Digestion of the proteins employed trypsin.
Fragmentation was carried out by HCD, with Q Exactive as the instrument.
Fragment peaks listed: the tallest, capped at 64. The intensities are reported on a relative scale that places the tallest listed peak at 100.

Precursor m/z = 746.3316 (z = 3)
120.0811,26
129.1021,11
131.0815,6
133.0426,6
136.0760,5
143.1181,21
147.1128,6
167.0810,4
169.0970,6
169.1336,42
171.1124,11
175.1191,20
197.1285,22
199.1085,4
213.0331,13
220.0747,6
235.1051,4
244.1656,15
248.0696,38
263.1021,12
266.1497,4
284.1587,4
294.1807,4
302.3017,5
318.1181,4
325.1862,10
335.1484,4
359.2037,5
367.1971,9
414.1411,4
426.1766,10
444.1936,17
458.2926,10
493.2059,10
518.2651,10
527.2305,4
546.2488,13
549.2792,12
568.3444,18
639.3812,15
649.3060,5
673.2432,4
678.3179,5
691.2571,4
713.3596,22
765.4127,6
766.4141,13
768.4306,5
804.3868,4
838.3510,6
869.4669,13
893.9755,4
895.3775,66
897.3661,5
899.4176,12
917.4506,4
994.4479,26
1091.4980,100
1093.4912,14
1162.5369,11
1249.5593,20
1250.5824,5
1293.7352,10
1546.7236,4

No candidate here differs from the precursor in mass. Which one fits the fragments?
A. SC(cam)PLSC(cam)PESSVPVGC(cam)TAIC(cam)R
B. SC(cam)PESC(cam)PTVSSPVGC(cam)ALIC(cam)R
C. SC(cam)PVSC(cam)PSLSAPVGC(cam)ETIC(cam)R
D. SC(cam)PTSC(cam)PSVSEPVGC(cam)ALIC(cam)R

C, peptide SC(cam)PVSC(cam)PSLSAPVGC(cam)ETIC(cam)R.

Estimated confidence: 99%
Peak annotations: 133.0426 C(cam) immonium, 169.0970 int AP, 169.1336 int PV-CO, 175.1191 y1+, 197.1285 int PV, 220.0747 a2+, 248.0696 b2+, 266.1497 int PVS-H2O, 284.1587 int PVS, 318.1181 y2-NH3+, 325.1862 int APVG, 335.1484 y2+, 426.1766 b4-H2O+, 444.1936 b4+, 546.2488 y9++, 549.2792 y4+, 673.2432 b6-H2O+, 678.3179 y5+, 691.2571 b6+, 838.3510 y6+, 895.3775 y7+, 994.4479 y8+, 1091.4980 y9+, 1162.5369 y10+, 1249.5593 y11+, 1546.7236 y14+